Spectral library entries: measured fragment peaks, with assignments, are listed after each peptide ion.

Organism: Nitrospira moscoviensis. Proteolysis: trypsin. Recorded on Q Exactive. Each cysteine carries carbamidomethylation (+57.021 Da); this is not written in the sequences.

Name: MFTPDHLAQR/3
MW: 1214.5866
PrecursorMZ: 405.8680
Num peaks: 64
86.097 11 immonium L/I
101.071 4 immonium Q
104.053 100 immonium M
106.049 4
110.071 47 immonium H
112.087 4 immonium R-NH3
116.070 3
120.080 45 immonium F
127.086 3
130.064 6
132.080 9
151.086 3
156.076 3
158.093 4 y1-NH3
159.091 4
171.112 7 int. TP-CO
173.128 3
175.118 28 y1
176.106 30
181.096 5 int. TP-H2O
185.092 6 int. PD-CO
186.090 4
195.075 3
199.107 4 int. TP
203.117 5
206.099 27
213.086 9 int. PD
221.127 22 int. FT-CO
223.063 3
223.154 5 int. HL-CO
230.112 3
249.121 5 int. FT
251.120 51 a2
251.149 6 int. HL
253.092 7 int. DH
279.115 5 b2
286.150 3 y2-NH3
296.122 3 int. TPD-H2O
303.176 9 y2
312.681 52 y5++
314.131 4 int. TPD
322.149 3
332.131 3
350.145 9 int. PDH
357.187 3 y3-NH3
361.190 5 y6-H2O++
370.194 12 y6++
374.213 49 y3
375.222 7
394.170 3
409.715 12 y7-H2O++
410.211 4 y7-NH3++
418.720 38 y7++
447.231 7
460.236 3 y8-H2O++
463.226 3 int. PDHL
469.243 12 y8++
474.234 10
487.296 46 y4
533.772 4 y9-H2O++
590.227 5
624.355 44 y5
739.382 24 y6
836.432 24 y7
Certainty: confident, 99%

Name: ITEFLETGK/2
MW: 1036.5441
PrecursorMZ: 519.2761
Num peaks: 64
72.081 19
72.305 4
74.060 7 immonium T
84.045 5 immonium E-H2O
84.081 5 immonium K-NH3
86.097 100 immonium L/I
91.058 5
101.071 2
102.055 3 immonium E
110.071 8
120.080 7 immonium F
129.066 2
129.102 8 y1-H2O
130.086 3 y1-NH3
136.075 6
142.122 9
143.117 2
147.112 4 y1
149.044 3
167.055 14
173.127 3
175.118 6
185.164 12
187.143 17 a2
197.127 8 b2-H2O
201.122 2
202.081 5
203.102 3 int. TE-CO
204.133 3 y2
205.097 2
213.158 3
215.138 7 b2
216.097 4
231.096 5 int. TE
233.164 2 int. FL-CO
239.094 3
243.133 2 int. LE
261.157 3 int. FL
266.090 2
277.116 3 int. EF
281.049 2
287.169 2 y3-H2O
299.060 34
300.059 5
304.161 5
305.181 15 y3
344.975 7
359.026 4
378.164 3 int. TEF
400.263 2
415.034 3
416.213 3 y4-H2O
434.222 5 y4
528.323 3
547.305 4 y5
586.290 8
672.341 2
690.335 2
694.371 7 y6
712.443 3
723.343 3
823.411 6 y7
924.462 5 y8
1029.512 2
Certainty: confident, 99%

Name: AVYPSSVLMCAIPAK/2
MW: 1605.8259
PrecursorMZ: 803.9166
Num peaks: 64
119.048 4
120.080 6
129.102 11 y1-H2O
130.085 5 y1-NH3
136.075 100 immonium Y
141.101 6 int. PA-CO
143.117 23 a2
147.112 14 y1
157.096 7 int. PS-CO
167.080 3 int. PS-H2O
169.096 7 int. PA
171.112 21 b2
171.148 3
175.119 7
183.112 5
185.091 8 int. PS
187.107 4 int. SV
193.096 4
207.112 6
218.150 8 y2
221.091 6
233.127 6 int. YP-CO
254.112 10 int. PSS-H2O
254.149 3
261.123 4 int. YP
272.123 5 int. PSS
289.153 5
290.112 6
292.127 5
308.123 3
315.201 58 y3
325.186 5
334.173 3 b3
343.197 5
353.180 8
363.115 6 int. MCA
371.192 6 int. PSSV
394.173 3
428.286 5 y4
440.236 3
469.277 4
476.197 7 int. LMCA
484.274 7 int. PSSVL
508.217 5
583.342 9
615.312 4 int. PSSVLM
659.352 7 y6
685.335 3
713.341 5
718.354 11
790.388 7 y7
826.425 4
829.380 4
846.388 6
847.393 6
903.474 9 y8
959.461 4
973.498 4
1003.522 5
1089.566 6 y10
1176.614 6 y11
1202.560 6
1273.666 7 y12
1274.653 4
Certainty: confident, 99%

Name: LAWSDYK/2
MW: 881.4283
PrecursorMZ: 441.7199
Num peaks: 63
70.029 2
70.066 8
72.081 8
72.110 2
72.115 1
84.045 2
84.081 9 immonium K-NH3
86.097 100 immonium L/I
102.055 3
110.071 24
112.087 1
114.091 1
120.081 1
126.054 5
129.102 10 y1-H2O
130.065 9
130.086 5 y1-NH3
132.080 2
136.075 9 immonium Y
144.065 1
147.112 12 y1
154.049 5
157.133 31 a2
158.092 2
159.091 17 immonium W
170.059 3
171.076 3
175.119 3
185.128 12 b2
187.086 2
189.086 7
201.122 4
202.154 1
209.140 2
217.081 2
230.128 2 int. AW-CO
237.133 2
251.149 2
257.091 1
258.122 4 int. AW
274.118 1 int. WS
292.164 3 y2-H2O
295.665 4
304.670 7
310.175 22 y2
341.146 2 y5-NH3++
354.107 2
366.176 1
371.134 2 int. WSD-H2O
372.117 4
389.145 4 int. WSD
425.200 5 y3
438.183 4
438.685 6
449.210 1
460.180 1 int. AWSD
494.222 2 y4-H2O
512.232 7 y4
639.235 2
698.310 7 y5
738.303 3
739.303 4
769.348 4 y6
Certainty: confident, 99%

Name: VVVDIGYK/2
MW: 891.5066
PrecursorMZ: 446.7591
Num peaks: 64
69.070 1
70.066 20
72.081 100 immonium V
73.047 2
74.060 1
84.044 1
84.081 5 immonium K-NH3
86.097 23 immonium L/I
88.039 1 immonium D
91.058 5
101.071 1
120.080 3
129.102 11 y1-H2O
130.086 3 y1-NH3
136.075 7 immonium Y
144.065 4
147.112 11 y1
157.133 1
167.054 2
171.148 51 a2
175.118 4
177.102 1
183.148 15
189.086 4
193.096 1 int. GY-CO
199.071 3
199.143 16 b2
201.122 2 int. DI-CO
211.143 5
215.101 2 int. VD
217.081 3
221.091 1 int. GY
223.063 2
225.042 2
226.117 2
229.117 2 int. DI
244.128 2
261.154 4
270.144 1
286.138 4 int. DIG
298.139 4
310.174 8 y2
314.169 2 int. VVD
326.169 4
333.143 2
359.026 4
360.026 6
361.024 4
367.196 12 y3
385.205 3 int. VDIG
391.231 7
421.204 1
456.290 26
465.242 4
480.279 17 y4
520.272 1
571.317 8
578.330 3
595.305 5 y5
677.390 1
684.402 4
694.374 12 y6
781.451 2
793.440 3 y7
Certainty: confident, 99%